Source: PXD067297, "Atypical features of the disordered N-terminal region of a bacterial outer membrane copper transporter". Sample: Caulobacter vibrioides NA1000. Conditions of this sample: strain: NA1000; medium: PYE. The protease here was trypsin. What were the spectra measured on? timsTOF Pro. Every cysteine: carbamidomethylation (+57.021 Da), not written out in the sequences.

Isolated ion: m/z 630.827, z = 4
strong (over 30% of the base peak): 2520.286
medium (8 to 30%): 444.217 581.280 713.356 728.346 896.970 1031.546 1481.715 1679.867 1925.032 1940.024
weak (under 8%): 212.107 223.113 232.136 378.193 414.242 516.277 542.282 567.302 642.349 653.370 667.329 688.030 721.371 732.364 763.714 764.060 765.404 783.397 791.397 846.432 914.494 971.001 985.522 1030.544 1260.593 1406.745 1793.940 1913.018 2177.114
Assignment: TELDHPQHRPNVGVVLFHPDGR, high, 99%
Modifications: none | Formula: C111H170N36O32 | Intensity explained: 74% | Cleavages seen: 13 of 21 | Protein match: RNA pyrophosphohydrolase (rppH, B8H5H3) | Position in protein: 2-23 | Species: Caulobacter vibrioides | Measured neutral mass: 2519.279 Da | Order taken from the database: T1-E2, H8-R9, P10-G13, P19-D20, G21-R22
Assigned peaks: 232.136 y2, 444.217 y4, 581.280 y5, 728.346 y6, 1406.745 y13, 567.302 y15³⁺, 914.494 y16²⁺, 1925.032 y17, 642.349 y17³⁺, 1031.546 y18²⁺, 688.030 y18³⁺, 2177.114 y19, 764.060 y20³⁺, 1481.715 b13, 1679.867 b15, 896.970 b16²⁺, 1940.024 b17, 763.714 b20³⁺, 732.364 b13-H2O²⁺, 1030.544 b18-NH3²⁺, 2520.286 prec